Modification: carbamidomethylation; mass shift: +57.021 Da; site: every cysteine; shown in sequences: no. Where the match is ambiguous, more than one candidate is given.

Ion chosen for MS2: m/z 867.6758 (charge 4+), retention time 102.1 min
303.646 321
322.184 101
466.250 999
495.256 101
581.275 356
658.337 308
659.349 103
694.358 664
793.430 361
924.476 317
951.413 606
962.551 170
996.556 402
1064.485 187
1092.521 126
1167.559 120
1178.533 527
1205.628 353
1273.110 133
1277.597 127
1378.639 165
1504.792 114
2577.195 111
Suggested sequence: ALHDNFSIKEGLMTTIHAYTGDQMVLDGPHR 60%; something unlisted 40%
Precursor neutral mass: 3466.674 Da
Peaks accounted for:
303.646 321 n/a
322.184 101 b3
466.250 999 y4
495.256 101 n/a
581.275 356 y5
658.337 308 n/a
659.349 103 n/a
694.358 664 y6
793.430 361 y7
924.476 317 y8
951.413 606 n/a
962.551 170 n/a
996.556 402 n/a
1064.485 187 n/a
1092.521 126 n/a
1167.559 120 y10
1178.533 527 n/a
1205.628 353 n/a
1273.110 133 n/a
1277.597 127 n/a
1378.639 165 b25-H2O(2+)
1504.792 114 n/a
2577.195 111 n/a

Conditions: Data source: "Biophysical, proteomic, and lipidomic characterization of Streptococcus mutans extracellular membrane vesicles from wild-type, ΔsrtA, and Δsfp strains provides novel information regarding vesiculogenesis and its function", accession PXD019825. Sample organism: Streptococcus mutans serotype C. The sample: material: cytoplasmic membrane; medium: Terleckyj defined medium; genotype: srtA deletion. Protease for the digest: trypsin. Mass spectrometer: Q Exactive HF.